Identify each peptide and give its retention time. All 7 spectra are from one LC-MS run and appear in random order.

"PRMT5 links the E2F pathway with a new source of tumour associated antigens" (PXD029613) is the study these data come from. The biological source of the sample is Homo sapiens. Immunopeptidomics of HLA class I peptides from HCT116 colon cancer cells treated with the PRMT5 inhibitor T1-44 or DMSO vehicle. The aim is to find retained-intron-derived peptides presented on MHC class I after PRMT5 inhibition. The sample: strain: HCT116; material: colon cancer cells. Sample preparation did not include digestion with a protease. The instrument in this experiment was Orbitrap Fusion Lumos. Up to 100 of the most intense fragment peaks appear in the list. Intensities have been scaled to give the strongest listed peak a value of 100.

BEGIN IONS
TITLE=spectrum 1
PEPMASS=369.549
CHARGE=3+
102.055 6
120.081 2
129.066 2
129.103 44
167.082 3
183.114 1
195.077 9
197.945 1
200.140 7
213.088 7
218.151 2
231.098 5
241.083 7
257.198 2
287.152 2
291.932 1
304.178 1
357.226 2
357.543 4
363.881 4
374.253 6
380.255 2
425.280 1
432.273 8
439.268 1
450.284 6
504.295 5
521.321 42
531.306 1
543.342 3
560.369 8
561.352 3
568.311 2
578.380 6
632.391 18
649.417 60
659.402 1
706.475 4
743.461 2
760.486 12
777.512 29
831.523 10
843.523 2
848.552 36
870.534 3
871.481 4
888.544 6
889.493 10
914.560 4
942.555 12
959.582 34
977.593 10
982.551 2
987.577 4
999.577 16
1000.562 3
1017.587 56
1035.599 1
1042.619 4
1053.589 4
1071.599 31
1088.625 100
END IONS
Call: EEAKKFRKA
P(correct): 99%
What each peak is:
218.151: y2
374.253: y3
521.321: y4
649.417: y5
777.512: y6
848.552: y7
977.593: y8
889.493: b7
1017.587: b8
200.140: y2-H2O
357.226: y3-NH3
504.295: y4-NH3
632.391: y5-NH3
760.486: y6-NH3
831.523: y7-NH3
959.582: y8-H2O
241.083: b2-H2O
568.311: b5-H2O
871.481: b7-H2O
999.577: b8-H2O
1000.562: b8-NH3
102.055: a1
231.098: a2
257.198: internal KK
304.178: internal FR
432.273: internal KFR
560.369: internal KKFR
120.081: imm(F)
tR = 20.5 min

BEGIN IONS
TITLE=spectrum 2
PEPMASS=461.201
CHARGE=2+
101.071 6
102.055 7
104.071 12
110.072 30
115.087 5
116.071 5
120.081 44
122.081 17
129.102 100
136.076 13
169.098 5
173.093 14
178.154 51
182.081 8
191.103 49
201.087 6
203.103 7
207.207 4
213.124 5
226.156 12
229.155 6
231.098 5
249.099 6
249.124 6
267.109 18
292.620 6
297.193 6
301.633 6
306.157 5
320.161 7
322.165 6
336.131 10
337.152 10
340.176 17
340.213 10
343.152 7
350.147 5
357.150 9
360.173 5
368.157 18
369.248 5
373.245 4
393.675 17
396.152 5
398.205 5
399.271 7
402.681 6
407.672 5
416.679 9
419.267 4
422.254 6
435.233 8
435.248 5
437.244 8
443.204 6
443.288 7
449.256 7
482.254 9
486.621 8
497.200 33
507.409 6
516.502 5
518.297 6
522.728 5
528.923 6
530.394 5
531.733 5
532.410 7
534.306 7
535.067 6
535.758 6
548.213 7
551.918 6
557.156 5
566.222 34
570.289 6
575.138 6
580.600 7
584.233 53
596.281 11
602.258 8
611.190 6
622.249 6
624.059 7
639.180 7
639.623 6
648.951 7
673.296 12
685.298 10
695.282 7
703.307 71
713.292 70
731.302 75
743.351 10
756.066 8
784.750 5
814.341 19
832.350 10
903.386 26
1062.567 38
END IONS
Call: TEHESFTA
P(correct): 99%
What each peak is:
191.103: y2
231.098: b2
368.157: b3
497.200: b4
584.233: b5
292.620: b5^2+
731.302: b6
832.350: b7
416.679: b7^2+
173.093: y2-H2O
320.161: y3-H2O
673.296: y6-H2O
337.152: y6-H2O^2+
350.147: b3-H2O
566.222: b5-H2O
713.292: b6-H2O
357.150: b6-H2O^2+
814.341: b7-H2O
407.672: b7-H2O^2+
203.103: a2
703.307: a6
396.152: internal EHE
102.055: imm(E)
110.072: imm(H)
120.081: imm(F)
tR = 33.0 min

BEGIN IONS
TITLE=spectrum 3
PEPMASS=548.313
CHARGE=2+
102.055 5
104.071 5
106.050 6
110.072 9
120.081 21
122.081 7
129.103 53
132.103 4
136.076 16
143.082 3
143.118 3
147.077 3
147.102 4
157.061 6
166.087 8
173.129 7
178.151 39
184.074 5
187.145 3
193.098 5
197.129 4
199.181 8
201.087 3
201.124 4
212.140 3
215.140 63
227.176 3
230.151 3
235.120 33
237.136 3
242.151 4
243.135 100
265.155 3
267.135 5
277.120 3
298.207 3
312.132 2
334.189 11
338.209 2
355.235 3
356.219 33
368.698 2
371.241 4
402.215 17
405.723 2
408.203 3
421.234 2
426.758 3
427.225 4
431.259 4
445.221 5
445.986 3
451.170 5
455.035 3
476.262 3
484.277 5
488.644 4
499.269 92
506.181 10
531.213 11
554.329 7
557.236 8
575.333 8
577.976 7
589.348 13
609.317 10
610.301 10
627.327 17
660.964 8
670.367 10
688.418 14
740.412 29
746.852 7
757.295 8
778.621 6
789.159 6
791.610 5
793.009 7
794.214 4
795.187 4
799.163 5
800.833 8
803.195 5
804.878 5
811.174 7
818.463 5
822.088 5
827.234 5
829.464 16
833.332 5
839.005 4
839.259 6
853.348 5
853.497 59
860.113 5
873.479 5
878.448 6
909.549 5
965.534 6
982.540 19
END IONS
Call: LELLQPHVF
P(correct): 99%
What each peak is:
166.087: y1
265.155: y2
402.215: y3
499.269: y4
627.327: y5
740.412: y6
853.497: y7
982.540: y8
243.135: b2
356.219: b3
610.301: y5-NH3
338.209: b3-H2O
215.140: a2
199.181: internal LL-CO
227.176: internal LL
235.120: internal PH
237.136: internal HV
242.151: internal LQ
334.189: internal PHV
355.235: internal LLQ
476.262: internal LQPH
484.277: internal ELLQ
102.055: imm(E)
110.072: imm(H)
120.081: imm(F)
tR = 73.8 min

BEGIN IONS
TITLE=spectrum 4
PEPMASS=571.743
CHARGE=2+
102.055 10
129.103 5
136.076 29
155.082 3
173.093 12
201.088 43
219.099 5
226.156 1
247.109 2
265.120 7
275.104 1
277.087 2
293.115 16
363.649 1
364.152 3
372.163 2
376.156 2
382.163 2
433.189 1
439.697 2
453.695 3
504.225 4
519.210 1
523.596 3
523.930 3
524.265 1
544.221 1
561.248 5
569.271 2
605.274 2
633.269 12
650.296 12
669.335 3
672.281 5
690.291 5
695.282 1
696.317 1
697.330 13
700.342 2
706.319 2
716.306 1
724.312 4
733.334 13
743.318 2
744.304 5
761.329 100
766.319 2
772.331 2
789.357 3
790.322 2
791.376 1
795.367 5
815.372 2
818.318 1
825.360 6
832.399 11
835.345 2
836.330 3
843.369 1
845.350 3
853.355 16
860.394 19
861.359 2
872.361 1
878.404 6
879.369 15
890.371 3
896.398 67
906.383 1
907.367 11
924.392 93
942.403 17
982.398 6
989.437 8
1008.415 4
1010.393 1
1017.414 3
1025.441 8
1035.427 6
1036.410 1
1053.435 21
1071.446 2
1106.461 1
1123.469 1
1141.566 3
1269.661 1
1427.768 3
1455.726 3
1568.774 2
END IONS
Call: AEM[Oxidation]REQYEA
P(correct): 99%
What each peak is:
219.099: y2
382.163: y3
795.367: y6
942.403: y7
1071.446: y8
201.088: b2
504.225: b4
633.269: b5
761.329: b6
924.392: b7
1053.435: b8
364.152: y3-H2O
878.404: y7-CH4SO
569.271: b5-CH4SO
697.330: b6-CH4SO
743.318: b6-H2O
744.304: b6-NH3
372.163: b6-H2O^2+
860.394: b7-CH4SO
906.383: b7-H2O
907.367: b7-NH3
453.695: b7-H2O^2+
989.437: b8-CH4SO
1035.427: b8-H2O
1036.410: b8-NH3
173.093: a2
605.274: a5
733.334: a6
896.398: a7
1025.441: a8
265.120: internal YE-CO
275.104: internal YE-H2O
277.087: internal EM[Oxidation]
293.115: internal YE
433.189: internal EM[Oxidation]R
561.248: internal M[Oxidation]REQ
102.055: imm(E)
136.076: imm(Y)
tR = 28.3 min

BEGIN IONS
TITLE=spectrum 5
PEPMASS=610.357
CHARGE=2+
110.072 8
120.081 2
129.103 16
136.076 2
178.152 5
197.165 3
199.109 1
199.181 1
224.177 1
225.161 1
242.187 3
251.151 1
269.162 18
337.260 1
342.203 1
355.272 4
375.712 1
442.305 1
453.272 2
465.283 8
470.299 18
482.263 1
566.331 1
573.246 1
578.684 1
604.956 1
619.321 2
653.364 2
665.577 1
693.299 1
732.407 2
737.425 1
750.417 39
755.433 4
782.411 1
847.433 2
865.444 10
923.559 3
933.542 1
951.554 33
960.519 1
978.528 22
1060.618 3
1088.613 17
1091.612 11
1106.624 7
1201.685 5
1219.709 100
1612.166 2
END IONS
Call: KLLDPSTPVHI
P(correct): 99%
What each peak is:
269.162: y2
465.283: y4
566.331: y5
653.364: y6
750.417: y7
375.712: y7^2+
865.444: y8
978.528: y9
1091.612: y10
242.187: b2
355.272: b3
470.299: b4
755.433: b7
951.554: b9
1088.613: b10
251.151: y2-H2O
732.407: y7-H2O
847.433: y8-H2O
960.519: y9-H2O
224.177: b2-H2O
225.161: b2-NH3
337.260: b3-H2O
453.272: b4-NH3
737.425: b7-H2O
933.542: b9-H2O
442.305: a4
923.559: a9
1060.618: a10
1219.709: p
199.109: internal TP
342.203: internal LLD
482.263: internal PSTPV
619.321: internal PSTPVH
110.072: imm(H)
tR = 54.4 min

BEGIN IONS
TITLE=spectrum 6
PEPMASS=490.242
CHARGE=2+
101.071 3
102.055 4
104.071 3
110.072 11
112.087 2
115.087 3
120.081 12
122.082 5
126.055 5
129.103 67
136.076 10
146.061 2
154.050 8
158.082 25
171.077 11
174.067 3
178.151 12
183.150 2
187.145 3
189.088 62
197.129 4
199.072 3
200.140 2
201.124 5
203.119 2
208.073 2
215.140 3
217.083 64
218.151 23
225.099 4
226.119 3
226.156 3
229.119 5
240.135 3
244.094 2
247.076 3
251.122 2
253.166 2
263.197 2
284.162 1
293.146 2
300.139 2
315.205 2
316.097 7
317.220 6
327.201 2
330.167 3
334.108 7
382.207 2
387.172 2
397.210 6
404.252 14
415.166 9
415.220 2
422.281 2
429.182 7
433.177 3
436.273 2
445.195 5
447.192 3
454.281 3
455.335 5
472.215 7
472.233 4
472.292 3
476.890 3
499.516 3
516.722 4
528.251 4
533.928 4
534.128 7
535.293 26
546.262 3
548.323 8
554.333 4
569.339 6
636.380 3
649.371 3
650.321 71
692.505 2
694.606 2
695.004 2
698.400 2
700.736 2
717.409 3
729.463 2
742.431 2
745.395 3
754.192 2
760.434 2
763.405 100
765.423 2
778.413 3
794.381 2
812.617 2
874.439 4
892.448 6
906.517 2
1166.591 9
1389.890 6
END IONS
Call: SEIDMSVKA
P(correct): 99%
What each peak is:
218.151: y2
317.220: y3
404.252: y4
535.293: y5
650.321: y6
763.405: y7
382.207: y7^2+
892.448: y8
217.083: b2
330.167: b3
445.195: b4
200.140: y2-H2O
201.124: y2-NH3
745.395: y7-H2O
874.439: y8-H2O
199.072: b2-H2O
189.088: a2
229.119: internal ID
247.076: internal DM
315.205: internal SVK
316.097: internal DMS-H2O
334.108: internal DMS
433.177: internal DMSV
447.192: internal IDMS
102.055: imm(E)
tR = 46.4 min

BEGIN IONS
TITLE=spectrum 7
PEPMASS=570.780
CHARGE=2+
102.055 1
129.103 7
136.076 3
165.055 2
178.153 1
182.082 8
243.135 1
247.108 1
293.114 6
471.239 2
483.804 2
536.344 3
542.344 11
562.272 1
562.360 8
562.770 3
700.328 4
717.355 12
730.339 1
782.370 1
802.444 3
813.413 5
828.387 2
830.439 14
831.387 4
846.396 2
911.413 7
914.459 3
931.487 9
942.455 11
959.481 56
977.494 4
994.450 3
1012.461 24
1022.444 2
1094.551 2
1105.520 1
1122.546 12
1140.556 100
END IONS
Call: KTERSDLEY
P(correct): 99%
What each peak is:
182.082: y1
782.370: y6
911.413: y7
1012.461: y8
717.355: b6
830.439: b7
959.481: b8
293.114: y2-H2O
994.450: y8-H2O
700.328: b6-NH3
813.413: b7-NH3
942.455: b8-NH3
471.239: b8-H2O^2+
802.444: a7
931.487: a8
562.272: p-NH3^2+
1140.556: p
243.135: internal LE
102.055: imm(E)
136.076: imm(Y)
tR = 31.3 min